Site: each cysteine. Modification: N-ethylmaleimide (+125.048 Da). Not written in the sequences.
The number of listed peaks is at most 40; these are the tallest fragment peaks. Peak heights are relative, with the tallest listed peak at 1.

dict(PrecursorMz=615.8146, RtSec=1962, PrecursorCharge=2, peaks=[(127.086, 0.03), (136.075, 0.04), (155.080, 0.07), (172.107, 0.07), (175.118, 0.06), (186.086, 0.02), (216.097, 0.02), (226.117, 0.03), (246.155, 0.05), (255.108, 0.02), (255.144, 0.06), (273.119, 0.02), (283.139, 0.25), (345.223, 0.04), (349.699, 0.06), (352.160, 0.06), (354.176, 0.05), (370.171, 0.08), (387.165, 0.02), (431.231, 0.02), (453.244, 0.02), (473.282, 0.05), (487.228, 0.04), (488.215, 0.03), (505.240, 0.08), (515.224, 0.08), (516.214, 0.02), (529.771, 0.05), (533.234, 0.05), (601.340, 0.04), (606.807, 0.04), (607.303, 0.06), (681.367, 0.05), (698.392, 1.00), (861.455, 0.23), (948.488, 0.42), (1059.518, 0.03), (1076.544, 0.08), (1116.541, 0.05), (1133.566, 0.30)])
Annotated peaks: 698.39 [y6] | 948.49 [y8] | 1133.57 [y10] | 283.14 [b3] | 861.46 [y7] | 370.17 [b4] | 505.24 [a5] | 515.22 [b5-H2O] | 1076.54 [y9] | 155.08 [b2] | 352.16 [b4-H2O] | 175.12 [y1] | 607.30 [precursor-NH3++] | 255.14 [a3] | 349.70 [y6++] | 529.77 [y9-H2O++] | 1116.54 [y10-NH3] | 681.37 [y6-NH3] | 246.16 [y2] | 354.18 [PQQ internal] | 473.28 [y4] | 533.23 [b5] | 601.34 [y5] | 606.81 [precursor-H2O++] | 136.08 [immonium Y] | 345.22 [y3] | 226.12 [PQ internal] | 1059.52 [y9-NH3] | 127.09 [a2] | 273.12 [GQS internal] | 453.24 [PQQV internal] | 186.09 [GQ internal] | 255.11 [GQS-H2O internal] | 216.10 [QS internal] | 431.23 [y7++]
Possible sequences:
* PGQSYPQQVAR (99%)
Modifications: none
Mass error: -0.5 ppm
Matched intensity: 95%
Bond coverage: 10 of 10
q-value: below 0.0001
Precursor neutral mass: 1229.615 Da
Specificity: one end was not made by the enzyme
Stretches of unproven order: none

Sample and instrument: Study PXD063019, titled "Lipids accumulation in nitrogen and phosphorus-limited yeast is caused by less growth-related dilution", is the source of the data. The study's record names Yarrowia lipolytica and Rhodotorula toruloides. Sample details: strain: IFO0880; material: cells; method: label-free data-dependent acquisition, Orbitrap Fusion Lumos. Proteolysis was carried out with trypsin. The peptide ions were fragmented by HCD.